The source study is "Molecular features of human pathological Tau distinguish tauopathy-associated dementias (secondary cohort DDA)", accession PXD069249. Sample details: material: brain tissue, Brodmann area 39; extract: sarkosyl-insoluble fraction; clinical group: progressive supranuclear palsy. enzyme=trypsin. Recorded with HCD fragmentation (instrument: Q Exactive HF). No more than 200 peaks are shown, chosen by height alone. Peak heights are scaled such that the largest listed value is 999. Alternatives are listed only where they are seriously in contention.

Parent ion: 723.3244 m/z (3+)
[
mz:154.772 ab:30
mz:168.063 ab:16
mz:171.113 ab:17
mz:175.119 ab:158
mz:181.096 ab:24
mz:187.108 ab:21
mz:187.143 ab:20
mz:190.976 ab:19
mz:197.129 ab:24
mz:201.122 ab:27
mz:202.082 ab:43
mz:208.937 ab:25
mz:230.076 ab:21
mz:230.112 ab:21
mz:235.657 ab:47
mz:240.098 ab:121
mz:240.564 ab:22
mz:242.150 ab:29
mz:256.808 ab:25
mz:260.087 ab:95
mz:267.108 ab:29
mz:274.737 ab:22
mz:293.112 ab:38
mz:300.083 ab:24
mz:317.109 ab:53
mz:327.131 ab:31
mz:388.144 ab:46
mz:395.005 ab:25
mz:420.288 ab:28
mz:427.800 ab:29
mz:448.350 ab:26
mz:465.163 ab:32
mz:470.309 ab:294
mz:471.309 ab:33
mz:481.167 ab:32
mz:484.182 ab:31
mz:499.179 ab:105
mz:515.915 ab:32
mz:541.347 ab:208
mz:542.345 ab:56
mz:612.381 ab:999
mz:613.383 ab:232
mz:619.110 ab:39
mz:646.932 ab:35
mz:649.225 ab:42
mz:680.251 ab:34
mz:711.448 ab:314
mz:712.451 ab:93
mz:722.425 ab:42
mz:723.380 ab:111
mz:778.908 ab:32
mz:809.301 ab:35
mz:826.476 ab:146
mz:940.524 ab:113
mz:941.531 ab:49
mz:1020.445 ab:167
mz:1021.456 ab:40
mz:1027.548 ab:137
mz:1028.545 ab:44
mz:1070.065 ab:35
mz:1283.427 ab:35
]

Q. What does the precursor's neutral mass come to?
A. Mass (neutral) 2166.951 Da, computed as (m/z − 1.00728) × 3.

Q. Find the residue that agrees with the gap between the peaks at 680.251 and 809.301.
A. Here the gap is 129.050, a match for glutamate (E) with its residue mass of 129.043.

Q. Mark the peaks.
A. {"175.119": "y1 +R", "470.309": "y4 +PVV", "235.657": "y4²⁺", "541.347": "y5 +A", "612.381": "y6 +A", "711.448": "y7 +V", "826.476": "y8 +D", "940.524": "y9 +N", "1027.548": "y10 +S", "680.251": "b6", "809.301": "b7 +E", "240.098": "b2-H2O", "327.131": "b3-H2O", "499.179": "b5-H2O", "230.112": "a2", "171.113": "internal VA", "197.129": "internal PV", "202.082": "internal SN", "230.076": "internal ND", "242.150": "internal VAA", "260.087": "internal SGD", "293.112": "internal YE", "317.109": "internal SND", "388.144": "internal QSGD", "465.163": "internal GDYE", "471.309": "y4 M+1", "613.383": "y6 M+1", "712.451": "y7 M+1", "941.531": "y9 M+1", "1028.545": "y10 M+1"}

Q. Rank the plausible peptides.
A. EQSGDYEC(pam)SASNDVAAPVVR, confident

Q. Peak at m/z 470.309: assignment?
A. Assignment for m/z 470.309: y4, i.e. the last 4 residues (PVVR), charge 1+.

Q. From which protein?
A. Neurotrimin (NTM, Q9P121), residues 194 to 213.